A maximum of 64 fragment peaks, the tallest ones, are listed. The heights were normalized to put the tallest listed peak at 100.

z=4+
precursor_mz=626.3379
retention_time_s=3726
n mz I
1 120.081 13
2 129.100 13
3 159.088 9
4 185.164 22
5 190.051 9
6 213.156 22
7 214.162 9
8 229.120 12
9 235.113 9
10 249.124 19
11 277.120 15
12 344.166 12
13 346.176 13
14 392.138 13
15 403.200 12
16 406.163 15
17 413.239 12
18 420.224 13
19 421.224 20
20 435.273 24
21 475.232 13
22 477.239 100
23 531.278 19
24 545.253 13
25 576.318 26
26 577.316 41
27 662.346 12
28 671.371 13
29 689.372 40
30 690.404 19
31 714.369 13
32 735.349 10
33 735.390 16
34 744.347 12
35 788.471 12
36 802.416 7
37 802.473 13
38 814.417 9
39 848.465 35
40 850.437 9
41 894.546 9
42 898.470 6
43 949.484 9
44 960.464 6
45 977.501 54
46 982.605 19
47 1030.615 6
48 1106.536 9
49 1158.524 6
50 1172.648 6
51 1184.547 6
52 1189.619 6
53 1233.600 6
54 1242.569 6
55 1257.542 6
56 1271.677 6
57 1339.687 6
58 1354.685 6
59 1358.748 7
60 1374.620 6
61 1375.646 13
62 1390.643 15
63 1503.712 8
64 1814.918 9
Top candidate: VLEDSDLKKTDIDEIVLVGGSTR (tentative)
Measured neutral mass: 2501.322 Da
Peak identities:
185.164 → a2
213.156 → b2
346.176 → y3-17
403.200 → y4-17
420.224 → y4
477.239 → y5
576.318 → y6
671.371 → y7-18
788.471 → y8
898.470 → b16-18^2+
1030.615 → y10
1339.687 → b12-18

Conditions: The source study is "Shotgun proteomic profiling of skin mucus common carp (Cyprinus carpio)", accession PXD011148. Sampled organism(s): Cyprinus carpio. Sample conditions: material: skin mucus; treatment: Ichthyophthirius multifiliis exposure by cohabitation; time: 9 days post-exposure; group: exposed 9 days. The protease used was trypsin. Acquisition instrument: TripleTOF 5600.